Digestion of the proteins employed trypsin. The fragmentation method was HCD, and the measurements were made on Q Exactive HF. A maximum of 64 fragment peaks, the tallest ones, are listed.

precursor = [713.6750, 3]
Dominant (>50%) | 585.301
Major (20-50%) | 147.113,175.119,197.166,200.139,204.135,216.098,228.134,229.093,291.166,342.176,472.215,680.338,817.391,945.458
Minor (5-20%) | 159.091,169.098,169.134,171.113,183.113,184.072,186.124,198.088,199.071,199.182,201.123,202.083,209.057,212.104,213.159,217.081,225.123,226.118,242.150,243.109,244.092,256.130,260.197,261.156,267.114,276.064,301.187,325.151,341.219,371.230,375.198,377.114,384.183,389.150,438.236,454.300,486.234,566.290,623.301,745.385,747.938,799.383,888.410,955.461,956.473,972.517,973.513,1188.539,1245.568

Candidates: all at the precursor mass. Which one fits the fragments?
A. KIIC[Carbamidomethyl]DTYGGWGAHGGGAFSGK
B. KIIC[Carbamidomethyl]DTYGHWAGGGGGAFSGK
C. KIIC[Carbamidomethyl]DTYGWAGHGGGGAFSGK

Choice A, KIIC[Carbamidomethyl]DTYGGWGAHGGGAFSGK.

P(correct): 0.99
Peak annotations:
- y1, 147.113
- y2, 204.135
- y3, 291.166
- y4, 438.236
- y6, 566.290
- y8, 680.338
- y9, 817.391
- y11, 945.458
- y13, 1188.539
- y14, 1245.568
- y14 2+, 623.301
- y2-H2O, 186.124
- y9-H2O, 799.383
- b3-H2O 2+, 169.134
- int(GGGA), 243.109
- int(C[Carbamidomethyl]DT), 377.114
- int(IC[Carbamidomethyl]D), 389.150
- imm W, 159.091